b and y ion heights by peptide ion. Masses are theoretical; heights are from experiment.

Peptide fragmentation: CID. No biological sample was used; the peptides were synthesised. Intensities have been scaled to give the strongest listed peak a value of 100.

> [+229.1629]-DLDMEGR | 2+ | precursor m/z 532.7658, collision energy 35
573.308; 100 [b3]
492.223; 82 [y4]
833.391; 59 [b5]
232.140; 45 [y2]
720.334; 18 [y6]
345.197; 14 [b1]
704.349; 14 [b4]
890.413; 10 [b6]
175.119; 5 [y1]
458.281; 5 [b2]
607.250; 4 [y5]

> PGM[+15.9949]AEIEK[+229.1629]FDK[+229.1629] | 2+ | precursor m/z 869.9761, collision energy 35
376.276; 100 [y1]
1363.677; 60 [b10]
995.629; 24 [y4]
792.939; 17 [y9^2+]
619.381; 15 [y6^2+]
638.371; 14 [y3]
1124.672; 14 [y5]
1237.756; 9 [y6]
491.303; 8 [y2]
1101.581; 8 [b8]
502.197; 6 [b5]
683.903; 6 [y7^2+]
719.421; 6 [y8^2+]
1584.871; 6 [y9]
744.323; 5 [b7]
1248.650; 5 [b9]
615.281; 4 [b6]
821.450; 4 [y10^2+]
1437.835; 4 [y8]
373.154; 2 [b4]
682.342; 2 [b10^2+]
1366.798; 2 [y7]
302.117; 1 [b3]
624.828; 1 [b9^2+]

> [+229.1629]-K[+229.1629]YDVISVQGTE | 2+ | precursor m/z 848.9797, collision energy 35
696.419; 100 [b8^2+]
775.453; 55 [b10^2+]
724.929; 36 [b9^2+]
632.389; 26 [b7^2+]
582.855; 25 [b6^2+]
1077.671; 25 [b5]
865.518; 24 [b3]
539.339; 21 [b5^2+]
1263.771; 17 [b7]
964.587; 14 [b4]
434.188; 10 [y4]
832.441; 9 [y8]
1164.703; 9 [b6]
750.491; 4 [b2]
587.428; 3 [b1]
620.289; 3 [y6]
1391.830; 3 [b8]
533.257; 2 [y5]
733.373; 2 [y7]

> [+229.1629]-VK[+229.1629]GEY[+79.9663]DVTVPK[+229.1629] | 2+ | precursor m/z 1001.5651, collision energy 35
473.328; 100 [y2]
1529.802; 46 [b9]
1230.617; 32 [b6]
772.513; 21 [y5]
686.497; 14 [b2]
837.449; 12 [y10^2+]
1316.634; 11 [y9]
1329.686; 11 [b7]
376.276; 9 [y1]
673.445; 9 [y4]
1430.733; 7 [b8]
572.397; 6 [y3]
872.561; 6 [b4]
658.820; 4 [y9^2+]
887.540; 4 [y6]
743.518; 3 [b3]
386.760; 2 [y5^2+]
615.812; 2 [b6^2+]
765.404; 2 [b9^2+]
813.931; 2 [b10^2+]
1130.570; 2 [y7]
1673.892; 2 [y10]
665.346; 1 [b7^2+]
715.870; 1 [b8^2+]
1115.590; 1 [b5]

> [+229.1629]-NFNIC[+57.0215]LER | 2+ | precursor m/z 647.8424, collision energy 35
1120.566; 100 [b7]
718.409; 63 [b4]
878.439; 52 [b5]
605.324; 47 [b3]
951.472; 43 [y7]
991.523; 38 [b6]
690.360; 30 [y5]
344.213; 27 [b1]
804.403; 26 [y6]
577.276; 19 [y4]
345.684; 16 [y5^2+]
491.282; 16 [b2]
417.246; 8 [y3]
304.162; 3 [y2]

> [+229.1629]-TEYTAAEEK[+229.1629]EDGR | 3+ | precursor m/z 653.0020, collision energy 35
863.433; 100 [b11^2+]
232.140; 12 [y2]
805.919; 9 [b10^2+]
546.280; 6 [y7^2+]
891.944; 6 [b12^2+]
749.373; 5 [y11^2+]
481.759; 4 [y6^2+]
741.398; 4 [b9^2+]
813.894; 4 [y12^2+]
417.238; 3 [y5^2+]
460.260; 3 [b2]
623.324; 3 [b3]
866.446; 3 [b6]
995.488; 3 [b7]
347.167; 2 [y3]
617.317; 2 [y9^2+]
724.371; 2 [b4]
795.409; 2 [b5]
331.218; 1 [b1]
1124.531; 1 [b8]